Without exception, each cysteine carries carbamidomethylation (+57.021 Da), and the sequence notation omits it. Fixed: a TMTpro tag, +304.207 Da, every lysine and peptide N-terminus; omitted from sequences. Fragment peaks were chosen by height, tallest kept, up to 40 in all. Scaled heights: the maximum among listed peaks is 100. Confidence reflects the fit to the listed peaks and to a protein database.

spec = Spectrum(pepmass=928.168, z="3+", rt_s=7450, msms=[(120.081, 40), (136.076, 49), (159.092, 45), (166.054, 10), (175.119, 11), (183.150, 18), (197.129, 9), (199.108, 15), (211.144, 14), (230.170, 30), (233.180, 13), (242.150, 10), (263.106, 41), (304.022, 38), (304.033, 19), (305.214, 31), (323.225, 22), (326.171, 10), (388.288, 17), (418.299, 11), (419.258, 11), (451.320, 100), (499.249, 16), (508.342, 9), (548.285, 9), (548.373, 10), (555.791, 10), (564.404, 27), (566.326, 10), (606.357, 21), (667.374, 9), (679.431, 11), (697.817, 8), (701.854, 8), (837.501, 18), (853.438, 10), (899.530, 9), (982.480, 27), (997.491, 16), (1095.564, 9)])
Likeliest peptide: NFTGEEIQYM(ox)LWLSADLK (0.85)
Mods: oxidation on M10; Elemental formula: C115[13C]14H198N24[15N]4O37S; Theoretical neutral mass: 2781.4544 Da; Precursor neutral mass: 2781.482 Da; Stretches of unproven order: G4-E5, Q8-L13, S14-A15
Identified fragments: 451.32 y1; 564.40 y2; 679.43 y3; 837.50 y5; 419.26 b1; 566.33 b2; 667.37 b3; 853.44 b5; 982.48 b6; 1095.56 b7; 242.15 IQ internal; 120.08 imm F; 136.08 imm Y; 159.09 imm W; 305.21 whole tag

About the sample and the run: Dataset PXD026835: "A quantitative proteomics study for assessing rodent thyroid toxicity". Organism: Rattus norvegicus. Conditions of this sample: strain: Wistar (RjHan:WI), male; material: liver; fraction: 1. Enzyme: trypsin. Tandem mass spectra were obtained on Q Exactive HF by means of HCD fragmentation.